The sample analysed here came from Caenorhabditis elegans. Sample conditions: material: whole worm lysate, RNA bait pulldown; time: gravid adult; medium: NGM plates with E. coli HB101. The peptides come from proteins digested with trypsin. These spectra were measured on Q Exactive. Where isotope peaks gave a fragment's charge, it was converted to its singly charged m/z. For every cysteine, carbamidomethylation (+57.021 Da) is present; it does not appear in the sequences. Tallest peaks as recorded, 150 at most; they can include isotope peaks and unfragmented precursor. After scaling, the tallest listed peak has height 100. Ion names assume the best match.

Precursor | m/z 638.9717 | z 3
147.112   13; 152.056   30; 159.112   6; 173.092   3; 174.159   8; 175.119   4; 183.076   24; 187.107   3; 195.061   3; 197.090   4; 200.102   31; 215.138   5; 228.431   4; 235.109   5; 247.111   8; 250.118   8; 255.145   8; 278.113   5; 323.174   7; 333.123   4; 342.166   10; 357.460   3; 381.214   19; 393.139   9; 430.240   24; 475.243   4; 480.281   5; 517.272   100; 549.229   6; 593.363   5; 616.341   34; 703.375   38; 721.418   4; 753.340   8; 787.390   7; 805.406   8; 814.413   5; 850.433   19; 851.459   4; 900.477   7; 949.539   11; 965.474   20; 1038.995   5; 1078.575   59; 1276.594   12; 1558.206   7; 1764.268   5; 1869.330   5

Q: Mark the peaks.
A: internal SV-CO at 159.11, y1 at 175.12, internal SV at 187.11, internal FS at 235.11, internal NY-CO at 250.12, y2-NH3 at 255.15, internal NY at 278.11, internal NYD at 393.14, y4 at 430.24, y5 at 517.27, y6 at 616.34, y7 at 703.38, y8 at 850.43, y9 at 965.47

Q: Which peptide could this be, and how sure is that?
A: LQNM[Oxidation]GINYDFSVSGTPR
Assignment confidence: 0.99
Not ruled out: none in contention

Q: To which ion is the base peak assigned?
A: m/z 517.272, ion y5, the last 5 residues (SGTPR), charge 1+.